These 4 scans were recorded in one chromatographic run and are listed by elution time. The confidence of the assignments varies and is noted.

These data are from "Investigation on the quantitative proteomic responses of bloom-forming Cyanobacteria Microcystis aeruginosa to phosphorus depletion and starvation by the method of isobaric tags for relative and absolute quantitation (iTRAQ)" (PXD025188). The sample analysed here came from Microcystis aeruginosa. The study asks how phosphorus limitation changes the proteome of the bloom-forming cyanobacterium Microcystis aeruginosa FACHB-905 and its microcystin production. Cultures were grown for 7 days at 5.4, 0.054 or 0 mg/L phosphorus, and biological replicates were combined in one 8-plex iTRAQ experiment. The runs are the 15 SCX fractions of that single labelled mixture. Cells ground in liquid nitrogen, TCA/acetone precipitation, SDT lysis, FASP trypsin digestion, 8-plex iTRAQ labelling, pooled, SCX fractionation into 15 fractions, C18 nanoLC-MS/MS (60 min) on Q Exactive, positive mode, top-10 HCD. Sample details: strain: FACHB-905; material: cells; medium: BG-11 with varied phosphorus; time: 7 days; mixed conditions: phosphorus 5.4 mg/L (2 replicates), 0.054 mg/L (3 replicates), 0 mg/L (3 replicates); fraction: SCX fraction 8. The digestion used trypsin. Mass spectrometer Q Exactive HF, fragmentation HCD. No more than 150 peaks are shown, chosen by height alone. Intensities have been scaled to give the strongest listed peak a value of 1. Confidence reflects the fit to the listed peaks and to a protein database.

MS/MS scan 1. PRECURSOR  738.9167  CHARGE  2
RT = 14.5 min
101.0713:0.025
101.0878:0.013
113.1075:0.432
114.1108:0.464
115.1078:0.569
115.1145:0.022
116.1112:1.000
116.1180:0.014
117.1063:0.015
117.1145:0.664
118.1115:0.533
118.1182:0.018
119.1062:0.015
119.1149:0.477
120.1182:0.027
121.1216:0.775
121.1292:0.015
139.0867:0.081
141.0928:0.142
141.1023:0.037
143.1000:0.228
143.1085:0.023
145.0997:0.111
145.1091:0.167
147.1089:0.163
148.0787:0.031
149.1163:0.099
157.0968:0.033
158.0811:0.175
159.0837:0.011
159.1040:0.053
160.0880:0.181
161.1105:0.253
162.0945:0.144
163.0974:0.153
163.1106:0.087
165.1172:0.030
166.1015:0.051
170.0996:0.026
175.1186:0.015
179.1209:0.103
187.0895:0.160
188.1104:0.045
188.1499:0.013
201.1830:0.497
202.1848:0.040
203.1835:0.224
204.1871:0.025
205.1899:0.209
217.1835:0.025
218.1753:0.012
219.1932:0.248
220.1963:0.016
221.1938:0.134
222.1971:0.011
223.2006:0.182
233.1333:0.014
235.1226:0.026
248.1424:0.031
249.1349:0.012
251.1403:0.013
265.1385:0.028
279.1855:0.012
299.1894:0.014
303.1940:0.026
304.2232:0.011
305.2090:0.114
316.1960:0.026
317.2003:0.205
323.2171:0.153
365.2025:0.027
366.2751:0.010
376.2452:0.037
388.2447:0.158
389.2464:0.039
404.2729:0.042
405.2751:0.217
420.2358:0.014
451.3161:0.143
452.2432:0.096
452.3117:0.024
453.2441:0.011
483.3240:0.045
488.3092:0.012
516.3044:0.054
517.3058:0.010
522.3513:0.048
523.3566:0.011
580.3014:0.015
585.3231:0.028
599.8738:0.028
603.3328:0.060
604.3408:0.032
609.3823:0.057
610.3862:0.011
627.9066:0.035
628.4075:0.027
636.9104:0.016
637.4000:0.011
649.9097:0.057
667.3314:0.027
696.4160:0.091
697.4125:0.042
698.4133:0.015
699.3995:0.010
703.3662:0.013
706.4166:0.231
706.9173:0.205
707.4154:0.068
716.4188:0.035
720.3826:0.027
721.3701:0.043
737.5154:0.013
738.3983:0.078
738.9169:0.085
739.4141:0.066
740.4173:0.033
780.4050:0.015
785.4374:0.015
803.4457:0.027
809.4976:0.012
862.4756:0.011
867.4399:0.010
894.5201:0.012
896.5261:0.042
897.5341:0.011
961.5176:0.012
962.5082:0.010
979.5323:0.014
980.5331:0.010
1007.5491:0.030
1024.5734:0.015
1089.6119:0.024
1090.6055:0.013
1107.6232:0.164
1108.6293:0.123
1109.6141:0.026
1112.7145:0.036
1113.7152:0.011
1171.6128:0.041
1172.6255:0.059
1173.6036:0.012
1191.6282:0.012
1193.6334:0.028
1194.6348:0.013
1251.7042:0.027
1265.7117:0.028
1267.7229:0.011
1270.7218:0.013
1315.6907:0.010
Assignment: [iTRAQ8plex]-M[Oxidation]QSLSSAK[iTRAQ8plex] with an M+1 precursor
Confidence in the match: 90%
Modifications: an iTRAQ 8-plex tag on the N-terminus, oxidation on M1 and an iTRAQ 8-plex tag on K8 | Calculated monoisotopic mass: 1474.8275 Da | Protein match: Phycobilisome small rod linker polypeptide (cpcD, B0JT34) | Precursor neutral mass: 1475.819 Da (M+1 peak) | Order not shown by the fragments: none
Ion assignments: {"101.0713": "imm(Q)", "113.1075": "tag reporter", "114.1108": "tag reporter", "115.1078": "tag reporter", "115.1145": "tag reporter", "116.1112": "tag reporter", "116.1180": "tag reporter", "117.1063": "tag reporter", "117.1145": "tag reporter", "118.1115": "tag reporter", "118.1182": "tag reporter", "119.1062": "tag reporter", "119.1149": "tag reporter", "120.1182": "tag reporter", "121.1216": "tag reporter", "305.2090": "cleaved tag", "451.3161": "y1", "452.2432": "b1", "453.2441": "b1 13C", "516.3044": "b2-64", "517.3058": "b2-64 13C", "522.3513": "y2", "523.3566": "y2 13C", "580.3014": "b2", "603.3328": "b3-64", "604.3408": "b3-64 13C", "609.3823": "y3", "610.3862": "y3 13C", "667.3314": "b3", "696.4160": "y4", "706.4166": "parent-64(2+)", "706.9173": "parent-64(2+) 13C", "707.4154": "parent-64(2+) 13C2", "716.4188": "b4-64", "780.4050": "b4", "803.4457": "b5-64", "809.4976": "y5", "867.4399": "b5", "896.5261": "y6", "897.5341": "y6 13C", "961.5176": "b7-64", "1007.5491": "y7-17", "1024.5734": "y7"}

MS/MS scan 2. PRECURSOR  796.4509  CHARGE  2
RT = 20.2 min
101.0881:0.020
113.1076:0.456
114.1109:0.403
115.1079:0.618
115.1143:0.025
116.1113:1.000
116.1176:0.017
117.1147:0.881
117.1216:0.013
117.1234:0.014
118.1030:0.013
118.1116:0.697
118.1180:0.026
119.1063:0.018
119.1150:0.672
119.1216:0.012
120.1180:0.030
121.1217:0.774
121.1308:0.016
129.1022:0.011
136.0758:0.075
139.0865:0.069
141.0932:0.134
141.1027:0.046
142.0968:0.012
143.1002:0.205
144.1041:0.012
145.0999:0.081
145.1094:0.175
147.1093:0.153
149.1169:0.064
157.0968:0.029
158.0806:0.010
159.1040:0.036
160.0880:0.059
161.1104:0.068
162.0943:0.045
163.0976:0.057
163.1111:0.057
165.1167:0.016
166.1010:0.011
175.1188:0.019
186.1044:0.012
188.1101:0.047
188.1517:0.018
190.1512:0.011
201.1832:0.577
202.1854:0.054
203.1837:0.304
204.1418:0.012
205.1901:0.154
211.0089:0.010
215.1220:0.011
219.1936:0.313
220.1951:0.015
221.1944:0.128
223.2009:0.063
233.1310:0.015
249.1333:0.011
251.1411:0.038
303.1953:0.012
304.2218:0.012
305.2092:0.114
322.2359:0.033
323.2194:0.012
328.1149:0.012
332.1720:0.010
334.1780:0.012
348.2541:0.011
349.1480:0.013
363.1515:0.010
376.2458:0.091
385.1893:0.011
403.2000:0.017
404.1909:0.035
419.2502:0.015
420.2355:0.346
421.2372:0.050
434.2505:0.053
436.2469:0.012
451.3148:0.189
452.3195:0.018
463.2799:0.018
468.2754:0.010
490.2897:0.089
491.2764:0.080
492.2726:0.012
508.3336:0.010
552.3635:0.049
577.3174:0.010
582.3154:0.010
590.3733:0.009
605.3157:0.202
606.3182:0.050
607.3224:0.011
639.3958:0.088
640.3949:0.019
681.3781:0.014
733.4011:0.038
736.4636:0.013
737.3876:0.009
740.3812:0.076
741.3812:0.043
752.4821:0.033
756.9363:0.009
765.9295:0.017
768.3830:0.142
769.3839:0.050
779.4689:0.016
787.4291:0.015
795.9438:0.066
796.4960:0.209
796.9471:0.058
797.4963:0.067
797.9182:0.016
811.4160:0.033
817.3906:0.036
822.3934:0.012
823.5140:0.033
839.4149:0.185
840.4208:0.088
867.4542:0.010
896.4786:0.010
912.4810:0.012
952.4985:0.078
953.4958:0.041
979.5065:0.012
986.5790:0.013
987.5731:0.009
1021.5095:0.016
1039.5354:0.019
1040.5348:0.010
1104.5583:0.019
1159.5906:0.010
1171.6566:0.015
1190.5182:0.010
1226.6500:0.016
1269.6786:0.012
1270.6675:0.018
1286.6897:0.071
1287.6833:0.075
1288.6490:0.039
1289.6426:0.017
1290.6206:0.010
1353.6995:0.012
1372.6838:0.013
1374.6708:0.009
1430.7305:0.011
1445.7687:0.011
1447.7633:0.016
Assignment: [iTRAQ8plex]-DANYALSTK[iTRAQ8plex] with an M+1 precursor
Confidence in the match: 99%
Modifications: an iTRAQ 8-plex tag on the N-terminus and an iTRAQ 8-plex tag on K9 | Calculated monoisotopic mass: 1589.8874 Da | Protein match: peptidylprolyl isomerase (MAE_13090, B0JTU3) | Precursor neutral mass: 1590.887 Da (M+1 peak) | Order not shown by the fragments: none
Ion assignments: {"113.1076": "tag reporter", "114.1109": "tag reporter", "115.1079": "tag reporter", "115.1143": "tag reporter", "116.1113": "tag reporter", "116.1176": "tag reporter", "117.1147": "tag reporter", "117.1216": "tag reporter", "118.1030": "tag reporter", "118.1116": "tag reporter", "118.1180": "tag reporter", "119.1063": "tag reporter", "119.1150": "tag reporter", "119.1216": "tag reporter", "120.1180": "tag reporter", "121.1217": "tag reporter", "136.0758": "imm(Y)", "305.2092": "cleaved tag", "349.1480": "internal ANY", "420.2355": "b1", "421.2372": "b1 13C", "451.3148": "y1", "452.3195": "y1 13C", "463.2799": "a2", "491.2764": "b2", "552.3635": "y2", "577.3174": "a3", "605.3157": "b3", "606.3182": "b3 13C", "607.3224": "b3 13C2", "639.3958": "y3", "640.3949": "y3 13C", "740.3812": "a4", "741.3812": "a4 13C", "752.4821": "y4", "768.3830": "b4", "769.3839": "b4 13C", "787.4291": "parent-17(2+)", "795.9438": "parent(2+)", "811.4160": "a5", "822.3934": "b5-17", "823.5140": "y5", "839.4149": "b5", "840.4208": "b5 13C", "952.4985": "b6", "953.4958": "b6 13C", "986.5790": "y6", "1021.5095": "b7-18", "1039.5354": "b7", "1040.5348": "b7 13C", "1171.6566": "y8"}

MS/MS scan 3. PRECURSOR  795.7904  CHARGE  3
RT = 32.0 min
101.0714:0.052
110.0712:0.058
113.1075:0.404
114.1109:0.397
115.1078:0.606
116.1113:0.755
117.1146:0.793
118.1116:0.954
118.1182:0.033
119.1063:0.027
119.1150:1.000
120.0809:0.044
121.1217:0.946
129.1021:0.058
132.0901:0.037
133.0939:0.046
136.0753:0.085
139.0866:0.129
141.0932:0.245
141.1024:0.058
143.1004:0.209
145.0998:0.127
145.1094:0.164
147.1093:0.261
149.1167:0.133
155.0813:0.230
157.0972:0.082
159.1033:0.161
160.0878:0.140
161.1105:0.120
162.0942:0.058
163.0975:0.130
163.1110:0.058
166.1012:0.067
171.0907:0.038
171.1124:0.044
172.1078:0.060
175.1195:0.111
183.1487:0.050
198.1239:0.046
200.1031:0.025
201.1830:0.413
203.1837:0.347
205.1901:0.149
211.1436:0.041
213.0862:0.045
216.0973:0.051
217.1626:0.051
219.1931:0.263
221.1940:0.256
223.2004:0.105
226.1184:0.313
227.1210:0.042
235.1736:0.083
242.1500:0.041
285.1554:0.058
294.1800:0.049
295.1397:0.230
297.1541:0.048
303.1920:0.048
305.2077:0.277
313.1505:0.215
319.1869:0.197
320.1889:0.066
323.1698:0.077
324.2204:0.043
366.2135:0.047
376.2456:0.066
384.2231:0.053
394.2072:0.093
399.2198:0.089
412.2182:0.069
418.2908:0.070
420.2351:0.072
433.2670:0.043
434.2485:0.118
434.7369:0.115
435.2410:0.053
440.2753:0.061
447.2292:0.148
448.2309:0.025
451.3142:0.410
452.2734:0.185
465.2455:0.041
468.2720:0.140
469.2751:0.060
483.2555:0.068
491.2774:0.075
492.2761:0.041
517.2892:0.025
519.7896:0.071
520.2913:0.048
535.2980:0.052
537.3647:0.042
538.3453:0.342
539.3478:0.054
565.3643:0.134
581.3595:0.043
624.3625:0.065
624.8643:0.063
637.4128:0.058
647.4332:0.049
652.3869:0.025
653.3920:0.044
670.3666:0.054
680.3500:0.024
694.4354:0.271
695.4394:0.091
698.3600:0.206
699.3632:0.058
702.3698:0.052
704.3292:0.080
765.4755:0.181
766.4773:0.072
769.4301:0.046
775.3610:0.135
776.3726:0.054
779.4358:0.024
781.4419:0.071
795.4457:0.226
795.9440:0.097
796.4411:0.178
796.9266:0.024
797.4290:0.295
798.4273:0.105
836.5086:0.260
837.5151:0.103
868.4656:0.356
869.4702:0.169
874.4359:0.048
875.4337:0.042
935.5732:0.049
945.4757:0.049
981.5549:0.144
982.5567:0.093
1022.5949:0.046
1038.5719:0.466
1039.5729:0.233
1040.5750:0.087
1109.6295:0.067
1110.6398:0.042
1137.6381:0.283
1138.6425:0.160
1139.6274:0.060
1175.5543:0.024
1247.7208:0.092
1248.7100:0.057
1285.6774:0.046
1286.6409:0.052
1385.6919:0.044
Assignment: [iTRAQ8plex]-ETYVALGVPGASVAAGVSK[iTRAQ8plex] with an M+1 precursor
Confidence in the match: 99%
Modifications: an iTRAQ 8-plex tag on the N-terminus and an iTRAQ 8-plex tag on K19 | Calculated monoisotopic mass: 2383.3572 Da | Protein match: Phycocyanin beta subunit (cpcB1, B0JHB5) | Precursor neutral mass: 2384.349 Da (M+1 peak) | Order not shown by the fragments: P9-A11
Ion assignments: {"113.1075": "tag reporter", "114.1109": "tag reporter", "115.1078": "tag reporter", "116.1113": "tag reporter", "117.1146": "tag reporter", "118.1116": "tag reporter", "118.1182": "tag reporter", "119.1063": "tag reporter", "119.1150": "tag reporter", "121.1217": "tag reporter", "136.0753": "imm(Y)", "200.1031": "internal AAG", "216.0973": "internal GAS", "226.1184": "internal PGA", "227.1210": "internal PGA 13C", "242.1500": "internal ALG", "305.2077": "cleaved tag", "313.1505": "internal PGAS", "412.2182": "internal PGASV", "434.2485": "b1", "451.3142": "y1", "483.2555": "internal PGASVA", "517.2892": "b2-18", "535.2980": "b2", "538.3453": "y2", "539.3478": "y2 13C", "624.3625": "y11(2+)", "624.8643": "y11(2+) 13C", "637.4128": "y3", "670.3666": "a3", "680.3500": "b3-18", "694.4354": "y4", "695.4394": "y4 13C", "698.3600": "b3", "699.3632": "b3 13C", "765.4755": "y5", "766.4773": "y5 13C", "769.4301": "a4", "797.4290": "b4", "798.4273": "b4 13C", "836.5086": "y6", "837.5151": "y6 13C", "868.4656": "b5", "869.4702": "b5 13C", "935.5732": "y7", "981.5549": "b6", "982.5567": "b6 13C", "1022.5949": "y8", "1038.5719": "b7", "1039.5729": "b7 13C", "1040.5750": "b7 13C2", "1137.6381": "b8", "1138.6425": "b8 13C", "1247.7208": "y11"}

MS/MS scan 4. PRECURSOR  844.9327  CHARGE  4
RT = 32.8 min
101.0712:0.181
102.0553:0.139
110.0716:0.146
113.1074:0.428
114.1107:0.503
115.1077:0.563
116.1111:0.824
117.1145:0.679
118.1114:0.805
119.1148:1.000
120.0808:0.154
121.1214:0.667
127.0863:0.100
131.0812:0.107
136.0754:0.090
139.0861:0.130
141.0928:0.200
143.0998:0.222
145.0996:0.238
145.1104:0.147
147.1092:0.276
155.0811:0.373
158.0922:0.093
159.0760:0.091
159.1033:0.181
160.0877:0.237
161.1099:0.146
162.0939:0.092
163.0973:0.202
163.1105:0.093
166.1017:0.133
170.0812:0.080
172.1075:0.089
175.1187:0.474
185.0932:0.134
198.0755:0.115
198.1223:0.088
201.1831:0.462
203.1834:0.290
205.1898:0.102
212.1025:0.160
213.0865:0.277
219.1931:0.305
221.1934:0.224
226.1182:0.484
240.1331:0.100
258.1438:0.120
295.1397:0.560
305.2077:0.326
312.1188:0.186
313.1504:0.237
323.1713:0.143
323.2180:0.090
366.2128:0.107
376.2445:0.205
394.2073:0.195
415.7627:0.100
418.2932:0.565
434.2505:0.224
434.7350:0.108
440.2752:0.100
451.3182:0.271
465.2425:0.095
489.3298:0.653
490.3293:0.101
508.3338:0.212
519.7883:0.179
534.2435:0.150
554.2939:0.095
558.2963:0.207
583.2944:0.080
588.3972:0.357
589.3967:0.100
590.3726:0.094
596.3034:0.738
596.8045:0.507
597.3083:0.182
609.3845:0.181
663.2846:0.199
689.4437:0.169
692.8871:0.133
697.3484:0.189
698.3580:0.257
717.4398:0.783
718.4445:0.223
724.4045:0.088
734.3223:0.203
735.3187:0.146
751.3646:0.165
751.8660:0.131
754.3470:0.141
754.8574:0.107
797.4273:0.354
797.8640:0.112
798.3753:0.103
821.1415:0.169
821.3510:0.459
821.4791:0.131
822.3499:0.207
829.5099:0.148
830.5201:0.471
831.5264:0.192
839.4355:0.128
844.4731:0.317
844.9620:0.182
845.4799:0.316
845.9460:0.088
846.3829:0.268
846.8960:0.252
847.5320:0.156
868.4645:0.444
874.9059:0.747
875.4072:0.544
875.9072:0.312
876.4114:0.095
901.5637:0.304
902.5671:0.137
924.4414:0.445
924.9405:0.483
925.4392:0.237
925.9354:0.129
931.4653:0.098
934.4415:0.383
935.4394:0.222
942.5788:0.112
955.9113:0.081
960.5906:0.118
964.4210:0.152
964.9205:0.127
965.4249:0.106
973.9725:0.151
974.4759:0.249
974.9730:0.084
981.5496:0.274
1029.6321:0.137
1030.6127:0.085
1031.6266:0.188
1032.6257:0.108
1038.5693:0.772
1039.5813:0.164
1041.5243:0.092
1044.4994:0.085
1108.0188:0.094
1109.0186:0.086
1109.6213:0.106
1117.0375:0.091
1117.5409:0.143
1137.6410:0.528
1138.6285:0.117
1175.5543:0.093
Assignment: [iTRAQ8plex]-LAVELAQN[Deamidated]GASAVVGPSGGSDGWAYRPSAQR
Confidence in the match: 80%
Could also be: [iTRAQ8plex]-LAVELAQNGASAVVGPSGGSDGWAYRPSAQR with an M+1 precursor (prob. 10%)
A deamidated peptide is hard to tell from a heavier isotope of the unmodified one.
Protein match: Phycobilisome rod linker polypeptide (cpcC1, B0JHB8) | Precursor neutral mass: 3375.702 Da
Ion assignments (best match): {"101.0712": "imm(Q)", "102.0553": "imm(E)", "113.1074": "tag reporter", "114.1107": "tag reporter", "115.1077": "tag reporter", "116.1111": "tag reporter", "117.1145": "tag reporter", "118.1114": "tag reporter", "119.1148": "tag reporter", "121.1214": "tag reporter", "136.0754": "imm(Y)", "158.0922": "y1-17", "175.1187": "y1", "240.1331": "internal SAV-18", "258.1438": "internal SAV", "418.2932": "b1", "489.3298": "b2", "490.3293": "b2 13C", "558.2963": "y5", "588.3972": "b3", "589.3967": "b3 13C", "596.3034": "y10(2+)", "596.8045": "y10(2+) 13C", "597.3083": "y10(2+) 13C2", "689.4437": "a4", "717.4398": "b4", "718.4445": "b4 13C", "754.3470": "y14(2+)", "797.8640": "y15(2+)", "830.5201": "b5", "831.5264": "b5 13C", "874.9059": "y17(2+)", "875.4072": "y17(2+) 13C", "875.9072": "y17(2+) 13C2", "876.4114": "y17(2+) 13C3", "901.5637": "b6", "902.5671": "b6 13C", "924.4414": "y18(2+)", "924.9405": "y18(2+) 13C", "925.4392": "y18(2+) 13C2", "925.9354": "y18(2+) 13C3", "931.4653": "y8-17", "973.9725": "y19(2+)", "974.4759": "y19(2+) 13C", "974.9730": "y19(2+) 13C2", "1029.6321": "b7", "1044.4994": "y21-17(2+)", "1108.0188": "y23-18(2+)", "1117.0375": "y23(2+)", "1117.5409": "y9-17"}